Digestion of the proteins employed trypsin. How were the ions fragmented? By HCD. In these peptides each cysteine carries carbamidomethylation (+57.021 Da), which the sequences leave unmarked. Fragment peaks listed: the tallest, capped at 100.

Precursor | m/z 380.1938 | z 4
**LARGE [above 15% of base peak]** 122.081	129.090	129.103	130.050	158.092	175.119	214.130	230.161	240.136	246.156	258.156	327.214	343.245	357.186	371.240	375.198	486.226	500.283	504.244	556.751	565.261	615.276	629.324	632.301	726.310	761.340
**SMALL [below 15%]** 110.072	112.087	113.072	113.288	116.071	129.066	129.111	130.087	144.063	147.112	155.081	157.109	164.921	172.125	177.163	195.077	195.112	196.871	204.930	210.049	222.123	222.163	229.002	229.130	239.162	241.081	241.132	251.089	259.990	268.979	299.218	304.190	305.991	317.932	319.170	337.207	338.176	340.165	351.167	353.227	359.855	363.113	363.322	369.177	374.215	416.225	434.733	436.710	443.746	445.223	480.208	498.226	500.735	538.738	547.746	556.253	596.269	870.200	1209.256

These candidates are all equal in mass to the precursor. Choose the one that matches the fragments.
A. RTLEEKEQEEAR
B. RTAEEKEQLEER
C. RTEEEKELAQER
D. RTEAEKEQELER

RTLEEKEQEEAR, candidate A. A count of matched b and y ions gives 12 for A, 2 for B, 2 for C and 2 for D.

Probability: 0.99
Annotation: y1 +R (175.119); y2 +A (246.156); y3 +E (375.198); y4 +E (504.244); y5 +Q (632.301); y6 +E (761.340); y7(2+) +K (445.223); y8(3+) +E (340.165); b2 +RT (258.156); b3 +L (371.240); b4 +E (500.283); b5 +E (629.324); y1-18 (157.109); y1-17 (158.092); y2-17 (229.130); y3-18 (357.186); y4-18 (486.226); y5-17 (615.276); y7-17(2+) (436.710); y8-18(2+) (500.735); y9-18(2+) (565.261); b2-17 (241.132); b3-18 (353.227); b7-18(2+) (434.733); a1 (129.111); a2 (230.161); a3 (343.245); imm(R-17) (112.087)